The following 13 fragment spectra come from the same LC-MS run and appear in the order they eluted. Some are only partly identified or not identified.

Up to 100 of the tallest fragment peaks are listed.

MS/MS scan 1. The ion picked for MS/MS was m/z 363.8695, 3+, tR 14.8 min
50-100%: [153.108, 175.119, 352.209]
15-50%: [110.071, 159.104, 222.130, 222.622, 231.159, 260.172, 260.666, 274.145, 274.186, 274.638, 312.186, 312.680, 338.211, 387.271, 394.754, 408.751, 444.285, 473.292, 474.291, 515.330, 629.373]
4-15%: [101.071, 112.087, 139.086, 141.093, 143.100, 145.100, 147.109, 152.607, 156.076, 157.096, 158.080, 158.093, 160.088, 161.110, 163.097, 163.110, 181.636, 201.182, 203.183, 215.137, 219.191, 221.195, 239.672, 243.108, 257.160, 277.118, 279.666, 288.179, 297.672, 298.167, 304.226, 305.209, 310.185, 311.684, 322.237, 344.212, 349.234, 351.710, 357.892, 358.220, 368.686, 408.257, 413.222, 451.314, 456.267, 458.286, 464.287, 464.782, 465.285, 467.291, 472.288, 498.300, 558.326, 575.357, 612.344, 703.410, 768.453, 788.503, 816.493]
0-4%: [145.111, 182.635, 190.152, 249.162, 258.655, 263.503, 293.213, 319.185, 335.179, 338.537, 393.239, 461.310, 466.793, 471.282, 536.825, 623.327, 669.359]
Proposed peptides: not identified
Precursor neutral mass: 1088.587 Da

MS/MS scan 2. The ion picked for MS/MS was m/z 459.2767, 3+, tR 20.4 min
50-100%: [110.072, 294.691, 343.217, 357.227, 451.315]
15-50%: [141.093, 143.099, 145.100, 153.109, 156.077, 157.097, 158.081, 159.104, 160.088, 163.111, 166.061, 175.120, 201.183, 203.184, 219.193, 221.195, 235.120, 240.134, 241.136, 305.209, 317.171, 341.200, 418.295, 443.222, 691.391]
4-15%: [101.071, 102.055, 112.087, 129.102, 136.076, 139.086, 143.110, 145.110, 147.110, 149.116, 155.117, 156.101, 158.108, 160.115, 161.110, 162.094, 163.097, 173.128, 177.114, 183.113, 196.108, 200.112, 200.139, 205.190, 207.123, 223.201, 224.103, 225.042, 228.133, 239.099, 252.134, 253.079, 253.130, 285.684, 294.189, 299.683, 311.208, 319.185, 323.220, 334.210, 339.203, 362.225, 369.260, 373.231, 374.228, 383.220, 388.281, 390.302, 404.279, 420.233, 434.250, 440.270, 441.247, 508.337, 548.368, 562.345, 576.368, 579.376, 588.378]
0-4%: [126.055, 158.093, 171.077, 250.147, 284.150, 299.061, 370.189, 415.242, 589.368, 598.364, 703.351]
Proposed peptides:
- (+304.21)-ITGDPHK(+304.21) | 30%
- anything else | 70%
Precursor neutral mass: 1374.808 Da
Fragment assignments: {"110.072": "H immonium", "294.691": "y2²⁺", "305.209": "tag ion", "343.217": "y3²⁺", "390.302": "a1", "418.295": "b1", "420.233": "y5-H2O²⁺", "451.315": "y1", "548.368": "a3", "576.368": "b3", "588.378": "y2", "691.391": "b4"}

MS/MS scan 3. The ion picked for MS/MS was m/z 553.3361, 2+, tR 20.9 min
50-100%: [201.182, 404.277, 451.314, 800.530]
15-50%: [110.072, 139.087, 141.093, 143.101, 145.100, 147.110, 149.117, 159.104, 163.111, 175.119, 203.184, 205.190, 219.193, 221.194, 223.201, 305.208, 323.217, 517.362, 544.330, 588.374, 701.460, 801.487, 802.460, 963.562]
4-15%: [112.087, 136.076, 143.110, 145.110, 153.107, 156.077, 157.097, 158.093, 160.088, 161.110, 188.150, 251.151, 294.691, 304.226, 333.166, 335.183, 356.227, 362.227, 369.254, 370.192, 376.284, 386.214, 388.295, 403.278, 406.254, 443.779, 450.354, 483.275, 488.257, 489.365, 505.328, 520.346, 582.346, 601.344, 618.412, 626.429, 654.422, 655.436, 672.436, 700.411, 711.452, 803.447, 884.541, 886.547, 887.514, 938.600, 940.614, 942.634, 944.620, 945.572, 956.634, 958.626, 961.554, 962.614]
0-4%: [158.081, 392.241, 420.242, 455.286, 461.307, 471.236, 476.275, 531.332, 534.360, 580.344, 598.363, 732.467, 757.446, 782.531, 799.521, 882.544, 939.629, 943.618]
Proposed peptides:
- (+304.21)-TVINQAR | 75%
- anything else | 25%
Precursor neutral mass: 1104.658 Da
Fragment assignments: {"112.087": "R-NH3 immonium", "158.093": "y1-NH3", "175.119": "y1", "471.236": "y4-NH3", "488.257": "y4", "505.328": "b2", "544.330": "parent-H2O²⁺", "601.344": "y5", "618.412": "b3", "700.411": "y6"}

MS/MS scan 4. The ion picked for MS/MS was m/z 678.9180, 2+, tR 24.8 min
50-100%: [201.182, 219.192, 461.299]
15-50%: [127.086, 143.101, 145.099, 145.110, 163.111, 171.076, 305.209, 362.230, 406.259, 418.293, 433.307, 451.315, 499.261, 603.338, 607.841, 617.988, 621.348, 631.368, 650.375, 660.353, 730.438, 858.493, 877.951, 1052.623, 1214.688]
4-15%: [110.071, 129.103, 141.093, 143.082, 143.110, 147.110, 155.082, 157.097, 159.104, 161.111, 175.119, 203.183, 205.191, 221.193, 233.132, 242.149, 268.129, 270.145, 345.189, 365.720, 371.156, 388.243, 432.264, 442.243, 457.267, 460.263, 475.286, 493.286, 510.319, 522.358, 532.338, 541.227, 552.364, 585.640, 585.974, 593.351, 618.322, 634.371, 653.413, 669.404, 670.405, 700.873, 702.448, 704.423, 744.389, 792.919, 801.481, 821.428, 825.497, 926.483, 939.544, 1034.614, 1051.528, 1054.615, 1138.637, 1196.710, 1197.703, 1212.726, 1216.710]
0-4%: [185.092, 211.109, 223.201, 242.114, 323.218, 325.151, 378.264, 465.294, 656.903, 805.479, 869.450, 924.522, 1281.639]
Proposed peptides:
- (+304.21)-LNTATTK(+304.21) | 25%
- anything else | 75%
Precursor neutral mass: 1355.821 Da
Fragment assignments: {"418.293": "b1", "433.307": "y1-H2O", "451.315": "y1", "532.338": "b2", "552.364": "y2", "653.413": "y3", "670.405": "parent-NH3²⁺", "704.423": "b4", "805.479": "b5", "825.497": "y5", "939.544": "y6"}

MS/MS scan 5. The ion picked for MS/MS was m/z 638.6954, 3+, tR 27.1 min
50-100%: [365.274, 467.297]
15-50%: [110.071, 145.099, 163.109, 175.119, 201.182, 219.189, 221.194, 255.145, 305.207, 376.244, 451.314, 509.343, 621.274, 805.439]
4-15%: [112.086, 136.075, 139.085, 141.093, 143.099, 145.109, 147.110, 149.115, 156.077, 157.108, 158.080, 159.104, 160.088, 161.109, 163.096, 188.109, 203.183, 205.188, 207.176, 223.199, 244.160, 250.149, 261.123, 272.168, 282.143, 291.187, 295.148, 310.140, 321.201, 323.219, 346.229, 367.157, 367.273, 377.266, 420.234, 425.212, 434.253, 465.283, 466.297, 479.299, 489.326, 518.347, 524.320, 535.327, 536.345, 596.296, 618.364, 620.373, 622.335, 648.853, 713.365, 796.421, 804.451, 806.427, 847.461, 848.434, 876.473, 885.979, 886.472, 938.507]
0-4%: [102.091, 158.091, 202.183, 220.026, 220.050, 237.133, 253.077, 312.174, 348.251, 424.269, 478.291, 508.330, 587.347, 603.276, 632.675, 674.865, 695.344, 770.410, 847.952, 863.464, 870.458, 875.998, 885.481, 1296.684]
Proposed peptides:
- (+304.21)-AIETGSLSEK(+304.21)DR | 60%
- anything else | 40%
Precursor neutral mass: 1913.064 Da
Fragment assignments: {"112.086": "R-NH3 immonium", "158.091": "y1-NH3", "175.119": "y1", "305.207": "tag ion", "348.251": "a1", "376.244": "b1", "489.326": "b2", "618.364": "b3", "632.675": "parent-H2O³⁺", "648.853": "y9²⁺", "713.365": "y10²⁺", "804.451": "b10-NH3²⁺", "863.464": "b6", "938.507": "y5", "1296.684": "y9"}

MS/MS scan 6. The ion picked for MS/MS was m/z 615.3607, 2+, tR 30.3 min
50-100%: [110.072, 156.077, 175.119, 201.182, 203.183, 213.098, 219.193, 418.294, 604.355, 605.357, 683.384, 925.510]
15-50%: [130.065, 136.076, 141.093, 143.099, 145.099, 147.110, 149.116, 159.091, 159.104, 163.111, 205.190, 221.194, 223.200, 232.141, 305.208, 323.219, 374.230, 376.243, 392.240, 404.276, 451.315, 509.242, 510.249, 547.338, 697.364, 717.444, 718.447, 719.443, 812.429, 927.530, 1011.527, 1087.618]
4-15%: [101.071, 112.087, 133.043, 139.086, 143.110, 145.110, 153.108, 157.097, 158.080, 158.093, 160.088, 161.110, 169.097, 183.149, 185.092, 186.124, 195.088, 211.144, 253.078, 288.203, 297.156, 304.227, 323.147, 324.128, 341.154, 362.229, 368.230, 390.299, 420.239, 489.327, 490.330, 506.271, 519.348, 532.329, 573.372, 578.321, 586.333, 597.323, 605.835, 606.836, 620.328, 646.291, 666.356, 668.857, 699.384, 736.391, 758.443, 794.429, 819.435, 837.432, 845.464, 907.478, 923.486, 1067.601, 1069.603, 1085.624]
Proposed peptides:
- (+304.21)-LEPNSPLR | 90%
Bond coverage: 7 of 7; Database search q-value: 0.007; Taxon: Penaeus vannamei; Precursor neutral mass: 1228.707 Da; Order not shown by the fragments: none
Fragment assignments: {"112.087": "R-NH3 immonium", "158.093": "y1-NH3", "175.119": "y1", "288.203": "y2", "368.230": "y3-NH3", "390.299": "a1", "418.294": "b1", "519.348": "a2", "547.338": "b2", "586.333": "y5", "666.356": "y6-NH3", "683.384": "y6", "758.443": "b4", "794.429": "y7-H2O", "812.429": "y7", "845.464": "b5", "925.510": "b6-NH3"}

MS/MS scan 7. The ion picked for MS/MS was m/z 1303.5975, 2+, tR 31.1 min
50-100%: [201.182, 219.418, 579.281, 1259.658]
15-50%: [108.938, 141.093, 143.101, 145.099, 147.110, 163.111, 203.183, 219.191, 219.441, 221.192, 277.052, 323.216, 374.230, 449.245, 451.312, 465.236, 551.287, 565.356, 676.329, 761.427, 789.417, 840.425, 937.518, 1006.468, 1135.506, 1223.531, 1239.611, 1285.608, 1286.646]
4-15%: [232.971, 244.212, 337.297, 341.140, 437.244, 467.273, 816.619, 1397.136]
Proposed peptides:
- (+304.21)-C(+57.02)NPLGC(+57.02)EPNEYQC(+57.02)DNK(+304.21) | 98%
Bond coverage: 9 of 15; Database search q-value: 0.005; Taxon: Penaeus vannamei; Precursor neutral mass: 2605.180 Da; Order not shown by the fragments: G5-C6, P8-Q12, C13-D14
Fragment assignments: {"341.140": "internal EPN", "437.244": "a1", "451.312": "y1", "465.236": "b1", "551.287": "a2", "565.356": "y2", "579.281": "b2", "676.329": "b3", "789.417": "b4", "840.425": "y4", "1006.468": "b6", "1135.506": "b7"}

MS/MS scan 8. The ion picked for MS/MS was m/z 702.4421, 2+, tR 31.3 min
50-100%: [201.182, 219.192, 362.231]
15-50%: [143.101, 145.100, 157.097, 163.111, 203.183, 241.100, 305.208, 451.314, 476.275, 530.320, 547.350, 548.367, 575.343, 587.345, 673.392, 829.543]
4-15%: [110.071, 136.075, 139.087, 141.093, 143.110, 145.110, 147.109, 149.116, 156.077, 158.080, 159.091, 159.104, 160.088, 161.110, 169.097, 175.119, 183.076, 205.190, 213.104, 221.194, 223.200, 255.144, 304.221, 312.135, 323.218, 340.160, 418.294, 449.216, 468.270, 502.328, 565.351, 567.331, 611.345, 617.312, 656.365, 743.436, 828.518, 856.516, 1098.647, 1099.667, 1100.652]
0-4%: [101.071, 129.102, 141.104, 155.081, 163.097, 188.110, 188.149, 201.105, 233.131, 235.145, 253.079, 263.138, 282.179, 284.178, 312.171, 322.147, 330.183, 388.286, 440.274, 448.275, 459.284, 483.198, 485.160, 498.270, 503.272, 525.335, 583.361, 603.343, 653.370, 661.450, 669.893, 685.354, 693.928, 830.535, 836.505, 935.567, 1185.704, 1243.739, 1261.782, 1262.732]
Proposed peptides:
- (+304.21)-GNVPALPK(+304.21) | 70%
- anything else | 30%
Precursor neutral mass: 1402.870 Da
Fragment assignments: {"282.179": "internal PAL", "305.208": "tag ion", "362.231": "b1", "448.275": "a2", "451.314": "y1", "476.275": "b2", "547.350": "a3", "548.367": "y2", "575.343": "b3", "661.450": "y3", "693.928": "parent-NH3²⁺", "743.436": "b5", "828.518": "a6", "829.543": "y5", "856.516": "b6", "935.567": "b7-H2O"}

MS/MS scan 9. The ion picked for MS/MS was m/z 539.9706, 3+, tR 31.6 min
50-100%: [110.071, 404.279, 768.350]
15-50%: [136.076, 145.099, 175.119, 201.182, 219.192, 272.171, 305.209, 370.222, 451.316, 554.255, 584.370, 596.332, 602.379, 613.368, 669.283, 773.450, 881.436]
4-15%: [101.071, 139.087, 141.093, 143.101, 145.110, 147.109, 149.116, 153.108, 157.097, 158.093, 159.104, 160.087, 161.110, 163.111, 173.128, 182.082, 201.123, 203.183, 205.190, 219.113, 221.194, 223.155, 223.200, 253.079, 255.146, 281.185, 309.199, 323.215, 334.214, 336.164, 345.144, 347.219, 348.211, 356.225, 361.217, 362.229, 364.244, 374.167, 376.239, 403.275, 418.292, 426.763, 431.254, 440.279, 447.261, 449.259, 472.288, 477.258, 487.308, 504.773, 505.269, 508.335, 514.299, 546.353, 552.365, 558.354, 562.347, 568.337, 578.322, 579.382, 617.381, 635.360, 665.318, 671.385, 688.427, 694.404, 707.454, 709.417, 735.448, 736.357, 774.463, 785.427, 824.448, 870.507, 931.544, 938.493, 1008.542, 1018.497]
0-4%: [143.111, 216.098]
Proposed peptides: not identified
Precursor neutral mass: 1616.890 Da
Several fragments fit a peptide of similar m/z: (+304.21)-VPTHIVDYSER, charge 3, m/z 540.63; its peaks: y1 175.119, y4 554.255, b3 602.379, y5 669.283, y6 768.350, y7 881.436, y8 1018.497

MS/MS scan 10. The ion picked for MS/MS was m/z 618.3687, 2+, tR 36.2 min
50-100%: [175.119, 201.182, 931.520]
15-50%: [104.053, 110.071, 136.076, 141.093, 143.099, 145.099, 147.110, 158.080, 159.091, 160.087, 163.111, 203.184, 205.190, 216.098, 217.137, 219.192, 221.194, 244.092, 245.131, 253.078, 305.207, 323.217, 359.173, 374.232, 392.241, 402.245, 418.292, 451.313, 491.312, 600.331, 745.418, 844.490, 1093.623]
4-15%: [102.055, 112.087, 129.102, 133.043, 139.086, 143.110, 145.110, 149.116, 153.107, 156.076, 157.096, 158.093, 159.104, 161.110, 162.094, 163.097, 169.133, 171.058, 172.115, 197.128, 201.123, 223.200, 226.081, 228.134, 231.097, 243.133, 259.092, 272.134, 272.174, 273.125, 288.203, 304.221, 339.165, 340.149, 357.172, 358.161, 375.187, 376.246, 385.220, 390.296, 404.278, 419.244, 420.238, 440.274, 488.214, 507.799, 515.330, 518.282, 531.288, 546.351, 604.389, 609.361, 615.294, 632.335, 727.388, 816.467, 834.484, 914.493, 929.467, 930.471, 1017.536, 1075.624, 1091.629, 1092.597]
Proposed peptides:
- (+304.21)-SVLTELNR | 95%
Bond coverage: 6 of 7; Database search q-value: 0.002; Precursor neutral mass: 1234.723 Da; Order not shown by the fragments: L6-N7
Fragment assignments: {"102.055": "E immonium", "112.087": "R-NH3 immonium", "158.093": "y1-NH3", "175.119": "y1", "272.134": "y2-NH3", "385.220": "y3-NH3", "392.241": "b1", "402.245": "y3", "491.312": "b2", "531.288": "y4", "609.361": "parent-H2O²⁺", "632.335": "y5", "745.418": "y6", "834.484": "b5", "844.490": "y7"}

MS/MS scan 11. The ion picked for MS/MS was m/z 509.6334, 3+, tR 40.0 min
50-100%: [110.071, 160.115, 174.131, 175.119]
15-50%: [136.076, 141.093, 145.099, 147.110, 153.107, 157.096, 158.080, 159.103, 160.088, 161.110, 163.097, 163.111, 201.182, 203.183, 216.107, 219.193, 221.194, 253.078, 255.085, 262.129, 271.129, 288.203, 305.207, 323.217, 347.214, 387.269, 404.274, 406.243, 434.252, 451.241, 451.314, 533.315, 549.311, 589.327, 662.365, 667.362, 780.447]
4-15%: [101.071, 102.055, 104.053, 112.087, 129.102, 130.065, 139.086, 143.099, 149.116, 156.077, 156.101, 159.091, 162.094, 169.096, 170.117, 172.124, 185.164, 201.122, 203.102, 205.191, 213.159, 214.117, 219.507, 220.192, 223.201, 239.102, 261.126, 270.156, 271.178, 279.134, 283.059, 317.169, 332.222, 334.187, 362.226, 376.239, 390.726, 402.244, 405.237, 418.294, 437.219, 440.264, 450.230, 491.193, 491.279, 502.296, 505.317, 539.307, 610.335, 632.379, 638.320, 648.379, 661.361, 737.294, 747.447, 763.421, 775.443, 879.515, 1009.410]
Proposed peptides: unassigned
Precursor neutral mass: 1525.878 Da

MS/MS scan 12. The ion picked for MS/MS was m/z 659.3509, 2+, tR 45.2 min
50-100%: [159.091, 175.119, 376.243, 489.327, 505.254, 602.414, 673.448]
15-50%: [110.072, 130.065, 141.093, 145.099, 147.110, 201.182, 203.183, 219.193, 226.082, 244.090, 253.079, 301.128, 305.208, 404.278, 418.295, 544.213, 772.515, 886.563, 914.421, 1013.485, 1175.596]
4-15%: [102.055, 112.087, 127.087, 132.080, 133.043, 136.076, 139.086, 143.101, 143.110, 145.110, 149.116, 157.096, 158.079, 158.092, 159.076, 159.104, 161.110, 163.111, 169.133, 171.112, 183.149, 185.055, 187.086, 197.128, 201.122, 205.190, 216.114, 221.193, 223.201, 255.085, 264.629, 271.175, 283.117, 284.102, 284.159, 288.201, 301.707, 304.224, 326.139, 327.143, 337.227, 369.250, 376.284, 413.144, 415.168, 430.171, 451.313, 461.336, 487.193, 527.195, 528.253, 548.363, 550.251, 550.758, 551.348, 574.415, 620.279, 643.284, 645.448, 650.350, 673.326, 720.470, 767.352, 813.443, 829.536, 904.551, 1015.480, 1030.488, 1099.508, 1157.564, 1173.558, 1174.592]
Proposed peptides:
- (+304.21)-VFFDGC(+57.02)LR | 85%
- anything else | 15%
Bond coverage: 6 of 7; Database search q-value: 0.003; Precursor neutral mass: 1316.687 Da; Order not shown by the fragments: G5-C6
Fragment assignments: {"112.087": "R-NH3 immonium", "133.043": "C(cam) immonium", "158.092": "y1-NH3", "175.119": "y1", "271.175": "y2-NH3", "288.201": "y2", "376.284": "a1", "404.278": "b1", "505.254": "y4", "551.348": "b2", "620.279": "y5", "650.350": "parent-H2O²⁺", "767.352": "y6", "813.443": "b4", "914.421": "y7", "1030.488": "b6"}

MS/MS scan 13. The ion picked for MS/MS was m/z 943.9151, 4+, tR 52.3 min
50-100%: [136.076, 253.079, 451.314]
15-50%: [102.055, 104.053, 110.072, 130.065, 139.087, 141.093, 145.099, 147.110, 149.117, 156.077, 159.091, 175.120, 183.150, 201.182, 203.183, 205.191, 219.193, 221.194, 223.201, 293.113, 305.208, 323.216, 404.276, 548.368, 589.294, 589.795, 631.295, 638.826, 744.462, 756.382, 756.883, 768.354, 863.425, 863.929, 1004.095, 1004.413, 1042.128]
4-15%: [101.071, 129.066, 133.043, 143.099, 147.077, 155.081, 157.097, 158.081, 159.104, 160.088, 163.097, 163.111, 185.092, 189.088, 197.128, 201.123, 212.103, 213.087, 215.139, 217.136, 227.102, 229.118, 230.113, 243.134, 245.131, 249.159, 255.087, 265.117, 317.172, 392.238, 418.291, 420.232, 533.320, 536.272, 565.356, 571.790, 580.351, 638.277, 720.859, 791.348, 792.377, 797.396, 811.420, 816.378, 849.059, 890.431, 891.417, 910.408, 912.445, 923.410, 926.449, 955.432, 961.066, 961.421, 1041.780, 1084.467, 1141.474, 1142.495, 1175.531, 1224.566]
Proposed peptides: no peptide assigned
Precursor neutral mass: 3771.631 Da

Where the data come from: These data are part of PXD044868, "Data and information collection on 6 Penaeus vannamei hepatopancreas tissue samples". The sample analysed here came from Penaeus vannamei. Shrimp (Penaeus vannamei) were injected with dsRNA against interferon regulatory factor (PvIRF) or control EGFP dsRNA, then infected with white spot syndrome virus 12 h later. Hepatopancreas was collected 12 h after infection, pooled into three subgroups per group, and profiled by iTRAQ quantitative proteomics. Recorded for this sample: material: hepatopancreas; treatment: white spot syndrome virus infection; time: 12 h post infection. Peptides were generated by digestion with trypsin. Acquisition was done on Q Exactive HF.